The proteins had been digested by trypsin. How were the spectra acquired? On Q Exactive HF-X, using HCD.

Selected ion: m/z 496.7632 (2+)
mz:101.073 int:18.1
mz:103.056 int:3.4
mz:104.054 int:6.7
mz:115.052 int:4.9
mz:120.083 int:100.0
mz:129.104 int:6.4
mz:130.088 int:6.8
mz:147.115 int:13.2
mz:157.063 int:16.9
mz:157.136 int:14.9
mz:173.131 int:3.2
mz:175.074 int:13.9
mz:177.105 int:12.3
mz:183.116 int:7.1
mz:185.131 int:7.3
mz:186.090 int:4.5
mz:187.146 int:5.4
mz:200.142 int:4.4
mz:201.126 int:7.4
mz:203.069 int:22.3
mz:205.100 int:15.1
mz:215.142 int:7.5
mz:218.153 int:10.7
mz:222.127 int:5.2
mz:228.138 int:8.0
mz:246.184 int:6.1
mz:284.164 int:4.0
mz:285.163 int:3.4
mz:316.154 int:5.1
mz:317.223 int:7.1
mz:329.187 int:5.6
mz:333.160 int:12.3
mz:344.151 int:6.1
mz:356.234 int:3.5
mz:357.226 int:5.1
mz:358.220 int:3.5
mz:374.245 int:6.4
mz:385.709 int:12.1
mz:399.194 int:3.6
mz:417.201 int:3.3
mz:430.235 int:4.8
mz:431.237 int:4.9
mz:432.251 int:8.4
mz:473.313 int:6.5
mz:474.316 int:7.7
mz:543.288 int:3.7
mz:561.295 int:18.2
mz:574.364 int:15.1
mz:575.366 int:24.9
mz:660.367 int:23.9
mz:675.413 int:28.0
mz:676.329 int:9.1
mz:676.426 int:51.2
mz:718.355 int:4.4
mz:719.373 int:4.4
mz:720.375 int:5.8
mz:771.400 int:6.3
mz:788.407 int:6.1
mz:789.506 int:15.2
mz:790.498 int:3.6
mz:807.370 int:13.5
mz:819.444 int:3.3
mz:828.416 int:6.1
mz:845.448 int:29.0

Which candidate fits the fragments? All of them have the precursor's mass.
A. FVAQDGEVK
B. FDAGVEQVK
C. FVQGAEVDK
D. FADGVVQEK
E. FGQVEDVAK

Answer: E
Matching b and y ions: 4 for A, 4 for B, 3 for C, 2 for D and 9 for E.

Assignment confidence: 0.99
Fragment matches: y1 = 147.12, y2 = 218.15, y3 = 317.22, y4 = 432.25, y5 = 561.30, y6 = 660.37, y8 = 845.45, b2 = 205.10, b3 = 333.16, y1-H2O = 129.10, y1-NH3 = 130.09, y2-H2O = 200.14, y2-NH3 = 201.13, y5-H2O = 543.29, y7-NH3 = 771.40, y7-H2O^2 = 385.71, y8-NH3 = 828.42, a2 = 177.11, int GQ = 186.09, int QV = 228.14, int VED = 344.15, imm Q = 101.07, imm F = 120.08
Probable second peptide in the scan: SDITTVQVK/2 at m/z 495.79, with b2 = 203.07, y2 = 246.18, b3 = 316.15, y3 = 374.25, b4 = 417.20, y4 = 473.31, y5 = 574.36, y6 = 675.41